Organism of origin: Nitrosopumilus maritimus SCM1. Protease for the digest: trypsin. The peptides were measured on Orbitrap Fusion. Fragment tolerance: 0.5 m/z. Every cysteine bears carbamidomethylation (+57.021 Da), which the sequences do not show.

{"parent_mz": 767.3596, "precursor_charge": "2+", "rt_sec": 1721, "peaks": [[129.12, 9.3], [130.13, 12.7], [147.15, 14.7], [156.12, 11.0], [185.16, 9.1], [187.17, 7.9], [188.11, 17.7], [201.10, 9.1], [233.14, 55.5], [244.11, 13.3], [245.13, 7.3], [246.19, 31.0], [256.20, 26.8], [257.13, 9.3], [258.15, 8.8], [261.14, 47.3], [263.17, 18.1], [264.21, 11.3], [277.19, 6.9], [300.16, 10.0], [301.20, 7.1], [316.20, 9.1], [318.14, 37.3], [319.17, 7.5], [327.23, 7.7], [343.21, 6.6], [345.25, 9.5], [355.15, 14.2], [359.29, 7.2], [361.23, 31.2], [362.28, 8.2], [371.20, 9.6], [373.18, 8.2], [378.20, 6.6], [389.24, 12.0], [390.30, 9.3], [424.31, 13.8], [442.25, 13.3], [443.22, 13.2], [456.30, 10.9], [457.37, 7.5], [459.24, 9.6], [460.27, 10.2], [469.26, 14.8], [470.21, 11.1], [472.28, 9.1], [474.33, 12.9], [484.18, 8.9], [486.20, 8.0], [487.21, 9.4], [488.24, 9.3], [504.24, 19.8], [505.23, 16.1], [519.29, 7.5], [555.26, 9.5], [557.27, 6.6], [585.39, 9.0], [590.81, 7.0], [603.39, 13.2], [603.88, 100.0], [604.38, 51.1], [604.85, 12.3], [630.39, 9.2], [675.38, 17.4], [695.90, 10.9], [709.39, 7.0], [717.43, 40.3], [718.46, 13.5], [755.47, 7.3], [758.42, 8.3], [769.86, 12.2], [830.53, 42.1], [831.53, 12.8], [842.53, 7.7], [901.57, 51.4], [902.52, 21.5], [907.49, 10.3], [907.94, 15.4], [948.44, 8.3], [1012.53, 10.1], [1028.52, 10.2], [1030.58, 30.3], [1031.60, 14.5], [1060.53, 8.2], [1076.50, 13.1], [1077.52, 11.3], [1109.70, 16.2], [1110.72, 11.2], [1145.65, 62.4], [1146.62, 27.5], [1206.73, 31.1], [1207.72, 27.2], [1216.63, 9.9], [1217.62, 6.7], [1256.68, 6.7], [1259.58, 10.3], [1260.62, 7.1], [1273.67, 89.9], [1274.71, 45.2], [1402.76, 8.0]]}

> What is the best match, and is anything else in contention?
1. MEGADEALNELDVK: 0.99

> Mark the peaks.
* 147.15 = y1 +K
* 246.19 = y2 +V
* 361.23 = y3 +D
* 474.33 = y4 +L
* 603.39 = y5 +E
* 717.43 = y6 +N
* 830.53 = y7 +L
* 901.57 = y8 +A
* 1030.58 = y9 +E
* 1145.65 = y10 +D
* 1216.63 = y11 +A
* 1273.67 = y12 +G
* 1402.76 = y13 +E
* 261.14 = b2 +ME
* 318.14 = b3 +G
* 389.24 = b4 +A
* 504.24 = b5 +D
* 1060.53 = b10
* 129.12 = y1-H2O
* 130.13 = y1-NH3
* 343.21 = y3-H2O
* 456.30 = y4-H2O
* 585.39 = y5-H2O
* 1012.53 = y9-H2O
* 1256.68 = y12-NH3
* 300.16 = b3-H2O
* 371.20 = b4-H2O
* 486.20 = b5-H2O
* 233.14 = a2
* 758.42 = precursor-H2O²⁺
* 362.28 = y3 M+1
* 718.46 = y6 M+1
* 831.53 = y7 M+1
* 902.52 = y8 M+1
* 1031.60 = y9 M+1
* 1146.62 = y10 M+1
* 1217.62 = y11 M+1
* 1274.71 = y12 M+1

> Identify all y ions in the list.
y1, y2, y3, y4, y5, y6, y7, y8, y9, y10, y11, y12 and y13.

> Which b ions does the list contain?
b2, b3, b4, b5 and b10.